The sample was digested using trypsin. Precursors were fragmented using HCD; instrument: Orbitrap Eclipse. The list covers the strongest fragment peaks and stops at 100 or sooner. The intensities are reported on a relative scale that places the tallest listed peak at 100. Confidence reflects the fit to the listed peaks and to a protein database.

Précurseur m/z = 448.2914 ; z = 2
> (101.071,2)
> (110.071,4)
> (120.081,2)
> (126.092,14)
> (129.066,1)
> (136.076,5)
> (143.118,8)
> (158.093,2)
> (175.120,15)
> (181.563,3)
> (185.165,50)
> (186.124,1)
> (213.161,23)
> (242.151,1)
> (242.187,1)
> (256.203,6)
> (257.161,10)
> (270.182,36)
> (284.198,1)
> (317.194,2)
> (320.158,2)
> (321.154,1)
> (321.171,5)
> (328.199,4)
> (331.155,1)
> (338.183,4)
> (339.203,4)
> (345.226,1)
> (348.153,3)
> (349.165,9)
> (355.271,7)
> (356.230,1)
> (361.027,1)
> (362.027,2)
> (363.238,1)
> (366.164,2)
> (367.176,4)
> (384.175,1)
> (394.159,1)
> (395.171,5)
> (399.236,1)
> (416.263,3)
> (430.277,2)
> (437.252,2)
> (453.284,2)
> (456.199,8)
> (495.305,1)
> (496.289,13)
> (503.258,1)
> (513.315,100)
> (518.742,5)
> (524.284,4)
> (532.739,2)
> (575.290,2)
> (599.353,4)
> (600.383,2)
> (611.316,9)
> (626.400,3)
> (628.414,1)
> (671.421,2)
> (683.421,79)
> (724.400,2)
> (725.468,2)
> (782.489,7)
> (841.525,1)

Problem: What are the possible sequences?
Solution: LVGIPAK(+42.01)R
Chance of being right: 0.99

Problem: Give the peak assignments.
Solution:
175.12,y1+
345.23,y2+
416.26,y3+
513.32,y4+
257.16,y4++
626.40,y5+
683.42,y6+
782.49,y7+
213.16,b2+
270.18,b3+
158.09,y1-NH3+
328.20,y2-NH3+
399.24,y3-NH3+
495.31,y4-H2O+
496.29,y4-NH3+
185.17,a2+
242.19,a3+
242.15,int. AK(+42.01)
339.20,int. PAK(+42.01)
126.09,imm. K(ac)-NH3
143.12,imm. K(ac)

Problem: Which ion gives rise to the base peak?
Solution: m/z 513.315 represents y4+, namely the last 4 residues (PAKR), charge 1+.

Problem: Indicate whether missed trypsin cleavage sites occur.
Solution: Zero.

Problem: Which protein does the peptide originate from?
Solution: Import motor subunit, mitochondrial (SSC1, P0CS90), residues 77 to 84.